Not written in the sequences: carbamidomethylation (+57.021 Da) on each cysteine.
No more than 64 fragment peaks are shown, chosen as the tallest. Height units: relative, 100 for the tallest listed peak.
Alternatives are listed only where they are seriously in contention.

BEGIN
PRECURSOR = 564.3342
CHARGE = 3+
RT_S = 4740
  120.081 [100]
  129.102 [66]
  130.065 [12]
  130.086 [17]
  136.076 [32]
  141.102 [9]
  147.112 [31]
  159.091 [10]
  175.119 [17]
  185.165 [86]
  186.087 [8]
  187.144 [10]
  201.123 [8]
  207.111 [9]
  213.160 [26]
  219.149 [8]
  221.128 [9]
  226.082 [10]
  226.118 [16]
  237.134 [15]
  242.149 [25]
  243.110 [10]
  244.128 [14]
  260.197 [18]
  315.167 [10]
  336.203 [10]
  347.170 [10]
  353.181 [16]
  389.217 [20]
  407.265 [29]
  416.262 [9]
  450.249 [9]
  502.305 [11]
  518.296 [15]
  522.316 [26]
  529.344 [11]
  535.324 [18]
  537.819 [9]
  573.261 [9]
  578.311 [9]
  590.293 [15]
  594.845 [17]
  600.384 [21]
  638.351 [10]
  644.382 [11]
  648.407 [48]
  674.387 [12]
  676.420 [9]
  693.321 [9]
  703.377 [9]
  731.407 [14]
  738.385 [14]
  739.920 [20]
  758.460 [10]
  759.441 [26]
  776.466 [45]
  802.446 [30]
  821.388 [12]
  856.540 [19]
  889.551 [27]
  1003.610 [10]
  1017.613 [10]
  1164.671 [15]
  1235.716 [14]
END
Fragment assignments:
- y1+, 147.112
- y2+, 260.197
- y3+, 407.265
- y4+, 535.324
- y5+, 648.407
- y6+, 776.466
- y7+, 889.551
- y8+, 1017.613
- y9+, 1164.671
- y10+, 1235.716
- y12++, 739.920
- b2+, 213.160
- b6+, 674.387
- b7+, 802.446
- y1-H2O+, 129.102
- y1-NH3+, 130.086
- y4-NH3+, 518.296
- y6-NH3+, 759.441
- y12-NH3++, 731.407
- a2+, 185.165
- internal QI, 242.149
- internal DK, 244.128
- internal DKA, 315.167
- internal AFQ, 347.170
- internal FQI, 389.217
- internal LQFL, 502.305
- imm. F, 120.081
Call: LVDKAFQIQLQFLK
Match confidence: high, 99%
Next best: -
Calculated mass: 1689.9818 Da
Error: -0.6 ppm
Observed mass: 1689.981 Da

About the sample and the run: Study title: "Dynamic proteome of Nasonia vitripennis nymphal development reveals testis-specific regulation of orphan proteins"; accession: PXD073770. Organism of origin: Nasonia vitripennis. Proteins were proteolysed with trypsin. The instrument in this experiment was Q Exactive HF.